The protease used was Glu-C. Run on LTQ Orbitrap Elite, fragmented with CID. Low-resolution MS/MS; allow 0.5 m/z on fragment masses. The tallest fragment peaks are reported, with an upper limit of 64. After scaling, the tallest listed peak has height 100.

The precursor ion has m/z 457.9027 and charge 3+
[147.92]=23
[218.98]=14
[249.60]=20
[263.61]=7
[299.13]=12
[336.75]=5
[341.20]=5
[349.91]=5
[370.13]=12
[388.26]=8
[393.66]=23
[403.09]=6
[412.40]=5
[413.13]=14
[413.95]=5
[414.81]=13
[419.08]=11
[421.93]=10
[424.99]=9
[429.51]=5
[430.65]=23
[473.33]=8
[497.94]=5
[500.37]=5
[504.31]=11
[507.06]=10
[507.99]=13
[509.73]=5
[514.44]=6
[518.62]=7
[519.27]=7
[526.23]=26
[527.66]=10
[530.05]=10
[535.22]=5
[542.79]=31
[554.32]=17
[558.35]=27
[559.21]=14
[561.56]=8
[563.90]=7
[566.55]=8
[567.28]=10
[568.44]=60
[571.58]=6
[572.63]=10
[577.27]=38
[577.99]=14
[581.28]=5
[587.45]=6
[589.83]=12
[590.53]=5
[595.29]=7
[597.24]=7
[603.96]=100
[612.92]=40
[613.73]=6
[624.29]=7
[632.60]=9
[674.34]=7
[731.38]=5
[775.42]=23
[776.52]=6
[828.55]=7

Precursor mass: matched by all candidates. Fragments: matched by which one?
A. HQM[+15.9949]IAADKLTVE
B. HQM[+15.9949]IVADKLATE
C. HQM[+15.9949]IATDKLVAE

HQM[+15.9949]IATDKLVAE, listed as C. Matched b and y ion counts: 10 for A, 7 for B and 15 for C.

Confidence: confident, 98%
Fragment annotation: {"147.92": "y1 +E", "218.98": "y2 +A", "674.34": "y6", "775.42": "y7 +T", "388.26": "y7^2+", "413.13": "b3 +HQM[+15.9949]", "526.23": "b4 +I", "263.61": "b4^2+", "597.24": "b5 +A", "299.13": "b5^2+", "527.66": "b9^2+", "577.27": "b10^2+ +V", "612.92": "b11^2+ +A", "568.44": "b10-18^2+", "603.96": "b11-18^2+", "413.95": "b3 13C", "776.52": "y7 13C"}